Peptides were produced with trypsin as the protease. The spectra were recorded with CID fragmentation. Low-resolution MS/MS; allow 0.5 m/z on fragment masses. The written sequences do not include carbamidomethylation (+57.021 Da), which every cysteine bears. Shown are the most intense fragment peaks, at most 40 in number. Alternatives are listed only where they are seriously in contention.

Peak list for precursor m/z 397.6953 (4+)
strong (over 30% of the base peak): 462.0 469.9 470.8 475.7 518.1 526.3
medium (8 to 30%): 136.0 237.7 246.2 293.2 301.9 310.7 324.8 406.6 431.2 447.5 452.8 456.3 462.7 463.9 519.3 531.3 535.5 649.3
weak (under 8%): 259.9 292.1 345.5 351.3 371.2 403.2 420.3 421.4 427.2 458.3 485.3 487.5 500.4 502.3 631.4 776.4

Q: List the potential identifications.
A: YKQVEQYMSFHK
P(correct): 0.99
Other contenders: n/a

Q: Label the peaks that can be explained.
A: 518.1 is y4, 475.7 is y11³⁺, 535.5 is y8²⁺, 324.8 is b5²⁺, 136.0 is immonium Y, 406.6 is y6²⁺, 431.2 is y3, 649.3 is y5, 420.3 is b3, 403.2 is b3-NH3, 502.3 is b4-NH3, 292.1 is b2, 776.4 is b6